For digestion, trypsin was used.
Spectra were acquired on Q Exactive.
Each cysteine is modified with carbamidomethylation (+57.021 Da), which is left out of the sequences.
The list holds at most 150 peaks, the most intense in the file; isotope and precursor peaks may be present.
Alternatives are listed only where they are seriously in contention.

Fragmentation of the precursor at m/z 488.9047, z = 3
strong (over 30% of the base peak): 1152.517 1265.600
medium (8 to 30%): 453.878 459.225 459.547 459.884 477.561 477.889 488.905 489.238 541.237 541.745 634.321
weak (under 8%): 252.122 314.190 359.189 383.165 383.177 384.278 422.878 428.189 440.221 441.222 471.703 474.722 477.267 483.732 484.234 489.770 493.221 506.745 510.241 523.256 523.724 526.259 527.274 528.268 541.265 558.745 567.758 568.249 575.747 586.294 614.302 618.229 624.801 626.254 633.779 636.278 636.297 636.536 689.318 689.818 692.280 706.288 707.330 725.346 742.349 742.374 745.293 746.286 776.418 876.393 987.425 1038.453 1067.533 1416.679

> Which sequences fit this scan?
AQLADSHQSHGTGR
Posterior probability: 99%

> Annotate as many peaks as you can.
440.221: y8++, 474.722: y9-H2O++, 483.732: y9++, 488.905: precursor+++, 489.238: precursor+++ M+1, 510.241: y5-NH3, 527.274: y5, 541.237: y10++, 567.758: y11-H2O++, 568.249: y11-NH3++, 586.294: b6, 614.302: y6, 624.801: y12-NH3++, 725.346: y7-NH3, 742.349: y7, 1152.517: y11, 1265.600: y12

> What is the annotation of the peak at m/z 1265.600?
Ion: y12. m/z: 1265.600. Corresponds to the last 12 residues (LADSHQSHGTGR), charge 1+.